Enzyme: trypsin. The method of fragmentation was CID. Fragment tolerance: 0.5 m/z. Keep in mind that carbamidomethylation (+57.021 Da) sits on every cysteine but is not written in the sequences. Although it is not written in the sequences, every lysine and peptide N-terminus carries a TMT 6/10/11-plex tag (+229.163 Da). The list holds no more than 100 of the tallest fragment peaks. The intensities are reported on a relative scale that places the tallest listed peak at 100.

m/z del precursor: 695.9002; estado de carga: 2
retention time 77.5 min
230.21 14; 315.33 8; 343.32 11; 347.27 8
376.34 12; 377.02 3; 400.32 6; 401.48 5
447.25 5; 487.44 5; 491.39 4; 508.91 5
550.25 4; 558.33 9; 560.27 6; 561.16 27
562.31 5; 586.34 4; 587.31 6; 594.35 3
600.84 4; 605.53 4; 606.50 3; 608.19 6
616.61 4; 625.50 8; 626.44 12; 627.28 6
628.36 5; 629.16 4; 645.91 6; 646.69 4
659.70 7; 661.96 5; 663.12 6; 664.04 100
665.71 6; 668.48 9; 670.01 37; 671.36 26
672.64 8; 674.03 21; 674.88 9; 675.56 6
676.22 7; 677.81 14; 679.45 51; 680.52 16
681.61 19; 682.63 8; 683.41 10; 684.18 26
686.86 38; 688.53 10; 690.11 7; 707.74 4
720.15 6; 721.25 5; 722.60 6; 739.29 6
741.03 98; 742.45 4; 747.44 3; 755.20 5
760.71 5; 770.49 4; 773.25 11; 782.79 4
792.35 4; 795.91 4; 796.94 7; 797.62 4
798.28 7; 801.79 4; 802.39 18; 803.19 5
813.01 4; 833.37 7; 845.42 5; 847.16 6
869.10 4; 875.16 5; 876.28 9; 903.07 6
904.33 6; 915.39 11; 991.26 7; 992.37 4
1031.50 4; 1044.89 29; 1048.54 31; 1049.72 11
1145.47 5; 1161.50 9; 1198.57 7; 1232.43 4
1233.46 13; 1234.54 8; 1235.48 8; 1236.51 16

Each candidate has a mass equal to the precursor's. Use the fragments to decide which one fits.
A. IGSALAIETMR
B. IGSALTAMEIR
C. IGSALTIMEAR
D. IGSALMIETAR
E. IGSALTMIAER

IGSALMIETAR, choice D. Matches among the b and y ions: 11 for A, 10 for B, 11 for C, 15 for D and 11 for E.

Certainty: 0.99
Peak labels: 315.33 a1, 343.32 b1, 347.27 y3, 400.32 b2, 558.33 b4, 671.36 b5, 686.86 p-H2O++, 802.39 b6, 833.37 y7, 915.39 b7, 1031.50 y10-NH3, 1048.54 y10, 1049.72 y10 M+1, 1145.47 b9, 1198.57 b10-H2O